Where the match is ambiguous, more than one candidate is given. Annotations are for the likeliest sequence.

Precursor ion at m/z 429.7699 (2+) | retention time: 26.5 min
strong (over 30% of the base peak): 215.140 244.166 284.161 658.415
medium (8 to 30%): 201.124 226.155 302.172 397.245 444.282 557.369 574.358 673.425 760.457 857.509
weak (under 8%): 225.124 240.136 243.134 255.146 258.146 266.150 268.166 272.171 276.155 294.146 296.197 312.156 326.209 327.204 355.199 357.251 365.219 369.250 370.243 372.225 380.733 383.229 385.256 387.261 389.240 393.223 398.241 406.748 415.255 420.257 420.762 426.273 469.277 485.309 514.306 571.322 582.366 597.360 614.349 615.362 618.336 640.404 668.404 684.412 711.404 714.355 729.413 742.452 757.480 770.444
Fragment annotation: [(244.17, "y2 +PK"), (357.25, "y3 +L"), (444.28, "y4 +S"), (557.37, "y5 +I"), (658.42, "y6 +T"), (757.48, "y7 +V"), (201.12, "b2 +TV"), (302.17, "b3 +T"), (415.26, "b4 +I"), (226.16, "y2-H2O"), (426.27, "y4-H2O"), (640.40, "y6-H2O"), (370.24, "y7-H2O(2+)"), (284.16, "b3-H2O"), (397.25, "b4-H2O"), (597.36, "b6-H2O"), (387.26, "a4"), (420.76, "parent-H2O(2+)"), (215.14, "internal TI")]
First choice: TVTISLPK [very strong, 99%]
Modifications: none
Monoisotopic mass: 857.5222 Da
Bond coverage: 6 of 7
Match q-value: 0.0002
Taxon: Galleria mellonella
Order not shown by the fragments: P7-K8

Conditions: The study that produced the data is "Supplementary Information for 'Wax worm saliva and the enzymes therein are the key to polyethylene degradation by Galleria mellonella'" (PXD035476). Sample: Galleria mellonella. The study asks whether wax worm (Galleria mellonella larva) saliva and its enzymes oxidize and depolymerize polyethylene. Saliva proteins were profiled by shotgun proteomics, and fractions from size exclusion and ion exchange chromatography were analysed to narrow down candidate oxidases. Experimental condition: material: saliva; time: larva; medium: beeswax. Proteins were proteolysed with trypsin. Instrument | Q Exactive HF.